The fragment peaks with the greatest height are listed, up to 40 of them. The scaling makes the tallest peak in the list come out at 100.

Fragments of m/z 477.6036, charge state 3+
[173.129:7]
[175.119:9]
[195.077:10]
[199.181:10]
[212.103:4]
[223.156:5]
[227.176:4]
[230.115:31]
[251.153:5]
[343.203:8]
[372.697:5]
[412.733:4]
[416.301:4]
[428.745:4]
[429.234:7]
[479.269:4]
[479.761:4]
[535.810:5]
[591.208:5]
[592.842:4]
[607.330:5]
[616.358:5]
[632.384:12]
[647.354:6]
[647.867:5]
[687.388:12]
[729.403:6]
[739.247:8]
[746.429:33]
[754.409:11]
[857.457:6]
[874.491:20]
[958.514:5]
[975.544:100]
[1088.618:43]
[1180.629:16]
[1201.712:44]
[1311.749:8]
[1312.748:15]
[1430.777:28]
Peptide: TQLLTQNSELKR (prob. 0.99)
Mods: none
Calculated mass: 1429.7889 Da
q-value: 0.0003
From protein: Activator protein 4 (crp, Q9V406)
Protein positions: 152-163
Precursor neutral mass: 1429.789 Da
Order taken from the database: T1-Q2, S8-E9, L10-K11
Ion assignments:
175.119 y1
212.103 b2-H2O
230.115 b2
343.203 b3
416.301 y3
428.745 y7-H2O²⁺
429.234 y7-NH3²⁺
479.269 y8-H2O²⁺
479.761 y8-NH3²⁺
535.810 y9-H2O²⁺
592.842 y10-NH3²⁺
632.384 y5
729.403 y6-NH3
746.429 y6
857.457 y7-NH3
874.491 y7
958.514 y8-NH3
975.544 y8
1088.618 y9
1201.712 y10
1311.749 y11-H2O
1312.748 y11-NH3

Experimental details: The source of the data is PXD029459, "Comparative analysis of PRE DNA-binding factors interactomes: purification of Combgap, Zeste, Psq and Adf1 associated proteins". The sample was sourced from Drosophila melanogaster. Experimental condition: strain: S2 cells; material: nuclear extract; extract: immunoprecipitation eluate. The peptides result from digestion with trypsin. The data come from Orbitrap Fusion Lumos.